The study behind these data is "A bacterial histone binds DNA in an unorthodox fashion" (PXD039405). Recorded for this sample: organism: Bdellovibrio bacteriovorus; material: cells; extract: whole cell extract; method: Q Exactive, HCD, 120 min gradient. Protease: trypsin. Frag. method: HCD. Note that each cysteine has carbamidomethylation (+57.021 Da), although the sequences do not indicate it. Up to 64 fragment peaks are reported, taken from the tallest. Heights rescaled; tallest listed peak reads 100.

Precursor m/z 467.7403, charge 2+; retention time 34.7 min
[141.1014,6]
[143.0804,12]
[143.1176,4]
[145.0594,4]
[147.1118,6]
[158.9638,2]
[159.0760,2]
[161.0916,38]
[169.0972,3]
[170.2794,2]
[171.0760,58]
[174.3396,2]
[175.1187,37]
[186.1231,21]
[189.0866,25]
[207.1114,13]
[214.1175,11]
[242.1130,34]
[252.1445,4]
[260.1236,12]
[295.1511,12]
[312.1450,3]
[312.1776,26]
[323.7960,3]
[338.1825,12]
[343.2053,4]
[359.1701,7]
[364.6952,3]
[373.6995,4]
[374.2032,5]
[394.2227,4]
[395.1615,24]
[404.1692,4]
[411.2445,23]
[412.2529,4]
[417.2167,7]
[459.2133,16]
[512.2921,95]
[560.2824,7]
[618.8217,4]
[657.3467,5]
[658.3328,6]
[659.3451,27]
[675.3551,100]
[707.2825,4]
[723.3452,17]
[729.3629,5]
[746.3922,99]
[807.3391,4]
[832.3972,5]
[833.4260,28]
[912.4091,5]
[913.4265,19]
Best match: TSAYTVHR (99%)
Formula: C40H63N13O13; Calculated mass: 933.4668 Da; Mass error: -0.8 ppm; Observed mass: 933.466 Da; Residues the ladder does not order: none
Fragment matches:
[141.1014,6] ?
[143.0804,12] ?
[143.1176,4] ?
[145.0594,4] ?
[147.1118,6] ?
[158.9638,2] ?
[159.0760,2] internal SA
[161.0916,38] a2
[169.0972,3] ?
[170.2794,2] ?
[171.0760,58] b2-H2O
[174.3396,2] ?
[175.1187,37] y1
[186.1231,21] ?
[189.0866,25] b2
[207.1114,13] ?
[214.1175,11] ?
[242.1130,34] b3-H2O
[252.1445,4] ?
[260.1236,12] b3
[295.1511,12] y2-NH3
[312.1450,3] ?
[312.1776,26] y2
[323.7960,3] ?
[338.1825,12] y5++
[343.2053,4] ?
[359.1701,7] ?
[364.6952,3] y6-H2O++
[373.6995,4] y6++
[374.2032,5] ?
[394.2227,4] y3-NH3
[395.1615,24] ?
[404.1692,4] ?
[411.2445,23] y3
[412.2529,4] ?
[417.2167,7] y7++
[459.2133,16] ?
[512.2921,95] y4
[560.2824,7] ?
[618.8217,4] ?
[657.3467,5] y5-H2O
[658.3328,6] y5-NH3
[659.3451,27] ?
[675.3551,100] y5
[707.2825,4] ?
[723.3452,17] ?
[729.3629,5] y6-NH3
[746.3922,99] y6
[807.3391,4] ?
[832.3972,5] ?
[833.4260,28] y7
[912.4091,5] ?
[913.4265,19] ?